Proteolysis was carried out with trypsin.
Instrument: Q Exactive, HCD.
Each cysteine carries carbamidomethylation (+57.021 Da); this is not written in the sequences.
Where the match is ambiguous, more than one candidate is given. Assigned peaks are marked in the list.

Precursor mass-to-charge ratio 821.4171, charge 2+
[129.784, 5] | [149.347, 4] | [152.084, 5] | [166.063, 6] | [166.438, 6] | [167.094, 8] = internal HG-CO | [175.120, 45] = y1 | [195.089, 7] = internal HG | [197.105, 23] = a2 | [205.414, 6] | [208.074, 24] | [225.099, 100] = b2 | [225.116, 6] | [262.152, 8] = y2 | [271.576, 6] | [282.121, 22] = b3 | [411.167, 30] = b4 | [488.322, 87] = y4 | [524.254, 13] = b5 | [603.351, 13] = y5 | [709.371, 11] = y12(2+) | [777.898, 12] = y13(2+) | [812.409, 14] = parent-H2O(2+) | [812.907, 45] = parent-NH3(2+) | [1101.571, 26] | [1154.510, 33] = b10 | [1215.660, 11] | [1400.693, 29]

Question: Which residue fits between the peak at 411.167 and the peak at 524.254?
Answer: Observed difference: 113.087. Matching residue: leucine or isoleucine (L/I). Residue mass: 113.084.

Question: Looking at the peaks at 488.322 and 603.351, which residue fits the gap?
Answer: The match is aspartate (D): gap 115.029, residue mass 115.027.

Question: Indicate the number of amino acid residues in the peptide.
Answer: It contains 14 residues.

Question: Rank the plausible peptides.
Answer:
  SHGEITEERDILSR (prob. 0.99)

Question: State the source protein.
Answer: Calcium-binding and coiled-coil domain-containing protein 1 (CALCOCO1, Q9P1Z2), residues 208 to 221.

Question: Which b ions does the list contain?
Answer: b2, b3, b4, b5 and b10.